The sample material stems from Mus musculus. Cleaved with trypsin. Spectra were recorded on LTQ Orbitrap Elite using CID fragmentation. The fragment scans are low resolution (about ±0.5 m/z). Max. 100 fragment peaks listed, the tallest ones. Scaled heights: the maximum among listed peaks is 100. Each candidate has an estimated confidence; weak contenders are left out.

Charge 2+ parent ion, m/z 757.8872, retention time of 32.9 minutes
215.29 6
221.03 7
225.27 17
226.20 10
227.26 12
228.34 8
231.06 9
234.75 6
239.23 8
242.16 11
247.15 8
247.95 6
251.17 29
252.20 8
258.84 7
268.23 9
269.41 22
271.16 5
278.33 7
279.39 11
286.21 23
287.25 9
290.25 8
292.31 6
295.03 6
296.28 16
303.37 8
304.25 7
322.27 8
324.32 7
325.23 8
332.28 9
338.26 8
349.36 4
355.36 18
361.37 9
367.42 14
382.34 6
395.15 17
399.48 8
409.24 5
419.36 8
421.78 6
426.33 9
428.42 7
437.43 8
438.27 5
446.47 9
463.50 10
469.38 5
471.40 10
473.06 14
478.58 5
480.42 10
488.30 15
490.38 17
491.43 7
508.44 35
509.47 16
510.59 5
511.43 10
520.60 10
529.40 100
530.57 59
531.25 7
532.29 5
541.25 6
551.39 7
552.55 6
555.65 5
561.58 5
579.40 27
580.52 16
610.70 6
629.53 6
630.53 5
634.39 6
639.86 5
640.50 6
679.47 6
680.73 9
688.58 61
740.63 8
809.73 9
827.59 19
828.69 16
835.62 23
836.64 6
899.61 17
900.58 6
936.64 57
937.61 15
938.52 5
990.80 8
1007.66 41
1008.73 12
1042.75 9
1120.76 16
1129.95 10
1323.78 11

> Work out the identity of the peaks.
290.25 is y(2)+; 361.37 is y(3)+; 367.42 is a(4)+; 480.42 is a(5)+; 490.38 is y(4)+; 508.44 is b(5)+; 509.47 is b(5)+ isotope; 551.39 is a(6)+; 579.40 is b(6)+; 629.53 is y(11)++; 688.58 is y(6)+; 827.59 is b(8)+; 835.62 is y(7)+; 836.64 is y(7)+ isotope; 936.64 is y(8)+; 937.61 is y(8)+ isotope; 1007.66 is y(9)+; 1008.73 is y(9)+ isotope; 1120.76 is y(10)+

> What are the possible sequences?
{"VASHLATFPTEADR": 0.99}